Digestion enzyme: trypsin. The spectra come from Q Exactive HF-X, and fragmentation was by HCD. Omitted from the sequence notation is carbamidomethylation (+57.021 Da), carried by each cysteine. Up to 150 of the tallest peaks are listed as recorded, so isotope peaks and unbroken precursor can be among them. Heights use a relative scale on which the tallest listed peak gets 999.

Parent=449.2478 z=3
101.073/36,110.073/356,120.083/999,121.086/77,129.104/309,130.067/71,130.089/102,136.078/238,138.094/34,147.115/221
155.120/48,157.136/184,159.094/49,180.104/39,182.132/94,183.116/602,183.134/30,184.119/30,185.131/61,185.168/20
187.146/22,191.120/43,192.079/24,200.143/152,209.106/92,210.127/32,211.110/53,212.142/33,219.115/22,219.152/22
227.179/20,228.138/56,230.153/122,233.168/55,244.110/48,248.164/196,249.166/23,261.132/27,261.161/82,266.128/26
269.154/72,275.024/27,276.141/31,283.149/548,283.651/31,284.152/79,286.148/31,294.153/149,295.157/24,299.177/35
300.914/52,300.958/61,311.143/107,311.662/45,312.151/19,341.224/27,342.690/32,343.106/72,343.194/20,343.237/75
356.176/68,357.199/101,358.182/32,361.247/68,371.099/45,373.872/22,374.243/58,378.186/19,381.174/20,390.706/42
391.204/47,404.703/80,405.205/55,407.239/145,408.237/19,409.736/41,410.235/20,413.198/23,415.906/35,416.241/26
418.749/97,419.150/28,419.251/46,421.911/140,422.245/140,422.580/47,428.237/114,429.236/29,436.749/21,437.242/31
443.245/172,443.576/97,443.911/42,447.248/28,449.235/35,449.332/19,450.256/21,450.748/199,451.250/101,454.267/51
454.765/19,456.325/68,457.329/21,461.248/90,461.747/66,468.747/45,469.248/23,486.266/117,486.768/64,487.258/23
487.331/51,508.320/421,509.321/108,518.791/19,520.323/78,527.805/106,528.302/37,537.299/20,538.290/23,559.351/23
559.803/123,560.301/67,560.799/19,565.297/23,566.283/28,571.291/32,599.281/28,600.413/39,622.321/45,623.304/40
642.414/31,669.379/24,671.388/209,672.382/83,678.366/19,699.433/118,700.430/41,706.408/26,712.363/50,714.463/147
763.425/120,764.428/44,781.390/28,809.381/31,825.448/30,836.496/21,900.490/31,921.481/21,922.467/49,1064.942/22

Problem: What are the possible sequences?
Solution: QVFAHGWLLM[+15.9949]K 0.99

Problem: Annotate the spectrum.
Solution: a1 101.073, H immonium 110.073, F immonium 120.083, F immonium iso1 121.086, y1-H2O 129.104, y1-NH3 130.089, y1 147.115, W immonium 159.094, internal FA-CO 191.120, a2 200.143, internal AH 209.106, b2-H2O 210.127, b2-NH3 211.110, internal FA 219.115, internal LL 227.179, b2 228.138, y2-CH4SO 230.153, internal GW 244.110, internal LM[+15.9949] 261.132, internal AHG 266.128, y2-H2O 276.141, b5-H2O^2 283.149, b5-H2O^2 iso1 283.651, y2 294.153, y2 iso1 295.157, b6-H2O^2 311.662, b6-NH3^2 312.151, y3-CH4SO 343.237, internal FAH 356.176, b3-H2O 357.199, b3-NH3 358.182, internal HGW 381.174, b7-H2O^2 404.703, b7-H2O^2 iso1 405.205, y3 407.239, internal FAHG 413.198, b4-H2O 428.237, b4-H2O iso1 429.236, p-H2O^3 443.245, p-H2O^3 iso1 443.576, p-H2O^3 iso2 443.911, y8-CH4SO^2 454.267, y8-CH4SO^2 iso1 454.765, y4-CH4SO 456.325, y4-CH4SO iso1 457.329, b8-H2O^2 461.248, b8-H2O^2 iso1 461.747, y8^2 486.266, y8^2 iso1 486.768, y4 520.323, y9-CH4SO^2 527.805, y9-CH4SO^2 iso1 528.302, y9^2 559.803, internal WLLM[+15.9949] 560.301, b5-H2O 565.297, b5-NH3 566.283, b6-H2O 622.321, b6-NH3 623.304, y6-CH4SO 699.433, y6-CH4SO iso1 700.430, y5 706.408, y6 763.425, y6 iso1 764.428, b7-NH3 809.381, y7-CH4SO 836.496, y7 900.490, b8-H2O 921.481, b8-NH3 922.467
Probably co-isolated: ALNLILNK/2 at m/z 449.80, with b2 185.131, y2 261.161, b3 299.177, y3 374.243, y4 487.331, y5 600.413, y6 714.463